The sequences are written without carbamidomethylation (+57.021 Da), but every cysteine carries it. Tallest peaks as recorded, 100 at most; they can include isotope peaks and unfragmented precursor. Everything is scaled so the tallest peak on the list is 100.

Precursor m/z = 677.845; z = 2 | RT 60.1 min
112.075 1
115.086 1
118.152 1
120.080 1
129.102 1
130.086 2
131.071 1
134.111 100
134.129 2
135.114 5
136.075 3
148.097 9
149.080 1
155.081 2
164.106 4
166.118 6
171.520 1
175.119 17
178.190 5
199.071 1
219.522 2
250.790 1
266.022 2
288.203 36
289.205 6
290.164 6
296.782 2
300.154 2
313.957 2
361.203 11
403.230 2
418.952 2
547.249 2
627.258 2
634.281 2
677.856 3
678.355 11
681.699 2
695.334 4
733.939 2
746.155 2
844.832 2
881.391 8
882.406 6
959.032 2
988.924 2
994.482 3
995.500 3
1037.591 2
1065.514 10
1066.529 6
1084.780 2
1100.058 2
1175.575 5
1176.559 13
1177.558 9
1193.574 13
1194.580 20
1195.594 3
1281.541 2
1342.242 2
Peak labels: 175.12 -> y1 +R, 288.20 -> y2 +L, 403.23 -> y3 +D, 695.33 -> y5 +YE, 881.39 -> y7 +GE, 994.48 -> y8 +I, 1065.51 -> y9 +A, 1193.57 -> y10 +Q, 290.16 -> b2 +(me2+4)-EQ, 361.20 -> b3 +A, 1175.58 -> y10-H2O, 1176.56 -> y10-NH3, 134.11 -> a1, 300.15 -> internal IGE, 136.08 -> imm Y, 135.11 -> a1 13C, 289.21 -> y2 13C, 1177.56 -> y10-NH3 13C
Proposed peptide: (me2+4)-EQAIGEYEDLR
Conf.: 90%
Other contenders: none close
Mods: a deuterated dimethyl label on the N-terminus | Calculated mass: 1353.6714 Da | Intensity explained: 67% | Bond coverage: 8 of 10 | From protein: Shootin-1 (Shtn1, Q8K2Q9) | Location: 18-28 | Neutral mass: 1353.675 Da

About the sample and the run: The origin of the sample is Mus musculus. Digestion of the proteins employed trypsin. Instrument = LTQ Orbitrap; fragmentation = HCD.